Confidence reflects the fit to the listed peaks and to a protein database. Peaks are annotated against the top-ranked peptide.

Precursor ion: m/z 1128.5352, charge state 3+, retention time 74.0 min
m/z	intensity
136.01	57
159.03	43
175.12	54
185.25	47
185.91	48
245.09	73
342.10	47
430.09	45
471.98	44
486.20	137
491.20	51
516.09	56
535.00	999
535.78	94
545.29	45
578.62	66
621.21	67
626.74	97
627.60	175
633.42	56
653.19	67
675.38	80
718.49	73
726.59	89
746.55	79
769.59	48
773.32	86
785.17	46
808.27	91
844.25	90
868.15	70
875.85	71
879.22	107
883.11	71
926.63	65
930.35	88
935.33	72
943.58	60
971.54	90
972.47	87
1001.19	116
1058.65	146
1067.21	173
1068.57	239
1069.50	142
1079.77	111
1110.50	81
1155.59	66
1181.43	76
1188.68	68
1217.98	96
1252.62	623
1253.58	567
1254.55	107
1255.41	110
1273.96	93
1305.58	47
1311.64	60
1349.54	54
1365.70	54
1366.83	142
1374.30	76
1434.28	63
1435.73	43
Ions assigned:
m/z 175.12: y1 +R
m/z 545.29: y4 +NQQ
m/z 773.32: y6 +VE
m/z 971.54: y8 +PT
m/z 486.20: y8^2
m/z 1068.57: y9 +P
m/z 535.00: y9^2
m/z 1155.59: y10 +S
m/z 1252.62: y11 +P
m/z 626.74: y11^2
m/z 1365.70: y12 +L
m/z 653.19: b6
m/z 1110.50: b10
m/z 1255.41: b22^2
m/z 1001.19: b17-18^2
m/z 136.01: imm. Y
m/z 1069.50: y9+i
m/z 1253.58: y11+i
First choice: GTETTYWLTGMKDQEYNLPSPPTVENQQR [high, 90%]
Formula: C147H223N39O51S | Mass error: +1.8 ppm | Backbone bonds with an ion: 11 of 28 | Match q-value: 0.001 | Protein: Guanylyl cyclase C (Gucy2c, Q3UWA6) | Taxon: Mus musculus | Observed mass: 3382.584 Da

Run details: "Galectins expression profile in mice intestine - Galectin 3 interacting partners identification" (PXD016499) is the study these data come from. The origin of the sample is Mus musculus. Conditions of this sample: strain: C57BL/6; material: jejunum enterocytes. Proteins were cut into peptides with trypsin. Fragmentation mode: HCD. Fragments were measured at unit resolution, so match them within 0.5 m/z.